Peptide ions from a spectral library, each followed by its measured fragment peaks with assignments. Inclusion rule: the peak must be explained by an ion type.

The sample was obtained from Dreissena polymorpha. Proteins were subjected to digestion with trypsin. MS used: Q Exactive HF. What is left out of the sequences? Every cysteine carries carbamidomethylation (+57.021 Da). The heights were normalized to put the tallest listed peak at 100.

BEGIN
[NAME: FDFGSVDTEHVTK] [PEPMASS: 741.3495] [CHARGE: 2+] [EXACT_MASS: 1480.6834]
mass	RA [%]	annotation
110.07	16	H immonium
120.08	100	F immonium
129.10	19	y1-H2O
130.09	6	y1-NH3
147.11	9	y1
159.11	4	internal-SV-CO
177.10	4	internal-FG-CO
187.11	2	internal-SV
201.12	2	internal-VT
205.10	8	internal-FG
235.11	24	a2
237.13	6	internal-HV
248.16	12	y2
249.10	12	internal-EH-H2O
263.10	32	b2
267.11	2	internal-EH
274.12	7	internal-FGS-H2O
292.13	6	internal-FGS
320.12	4	internal-DFG
347.23	6	y3
483.19	6	internal-DTEH
484.29	12	y4
536.77	4	y10++
610.30	2	y11++
613.33	2	y5
714.38	10	y6
829.41	21	y7
928.48	13	y8
1015.50	11	y9
1054.52	4	y10-H2O
1072.53	21	y10
1219.58	9	y11
END
Est. probability: 99%

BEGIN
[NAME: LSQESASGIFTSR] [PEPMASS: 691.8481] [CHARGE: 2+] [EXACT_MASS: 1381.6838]
mass	RA [%]	annotation
101.07	70	Q immonium
102.06	56	E immonium
112.09	8	R-NH3 immonium
120.08	35	F immonium
158.09	21	y1-NH3
173.13	52	a2
175.12	62	y1
183.11	13	b2-H2O
201.12	22	b2
216.10	30	internal-ASG
311.17	13	b3-H2O
345.14	17	internal-SQE
363.20	15	y3
510.27	38	y4
582.79	29	y11-H2O++
680.37	48	y6
767.41	68	y7
838.44	47	y8
925.48	100	y9
1054.52	61	y10
1165.55	12	y11-NH3
END
Est. probability: 99%